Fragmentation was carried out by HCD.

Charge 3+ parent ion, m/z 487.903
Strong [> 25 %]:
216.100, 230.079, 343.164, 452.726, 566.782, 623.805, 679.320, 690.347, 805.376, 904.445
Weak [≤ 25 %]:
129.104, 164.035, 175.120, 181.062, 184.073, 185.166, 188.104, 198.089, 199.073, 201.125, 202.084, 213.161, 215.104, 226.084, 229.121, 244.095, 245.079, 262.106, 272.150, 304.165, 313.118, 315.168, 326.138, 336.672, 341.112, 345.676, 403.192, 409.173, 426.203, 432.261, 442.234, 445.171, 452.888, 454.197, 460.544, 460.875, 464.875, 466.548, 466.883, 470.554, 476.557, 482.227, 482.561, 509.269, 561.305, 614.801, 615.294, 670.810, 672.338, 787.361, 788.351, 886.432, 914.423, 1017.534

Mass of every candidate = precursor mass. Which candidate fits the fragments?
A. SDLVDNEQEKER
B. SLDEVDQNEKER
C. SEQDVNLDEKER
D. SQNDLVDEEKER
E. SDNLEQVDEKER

The peptide is SQNDLVDEEKER (D).

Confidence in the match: confident
Matched peaks: 175.120 = y1; 185.166 = internal LV-CO; 188.104 = a2; 198.089 = b2-H2O; 199.073 = b2-NH3; 201.125 = internal DL-CO; 202.084 = internal ND-CO; 213.161 = internal LV; 215.104 = internal VD; 216.100 = b2; 229.121 = internal DL; 230.079 = internal ND; 245.079 = internal DE; 272.150 = y4-H2O^2; 304.165 = y2; 313.118 = b3-NH3; 336.672 = y5-H2O^2; 343.164 = internal NDL; 345.676 = y5^2; 403.192 = y6^2; 432.261 = y3; 442.234 = internal NDLV; 445.171 = b4; 452.726 = y7^2; 482.227 = parent-NH3^3; 482.561 = parent-NH3^3+i; 509.269 = y8^2; 561.305 = y4; 566.782 = y9^2; 614.801 = y10-H2O^2; 615.294 = y10-NH3^2; 623.805 = y10^2; 672.338 = y5-H2O; 679.320 = y11-NH3^2; 690.347 = y5; 787.361 = y6-H2O; 788.351 = y6-NH3; 805.376 = y6; 886.432 = y7-H2O; 904.445 = y7; 1017.534 = y8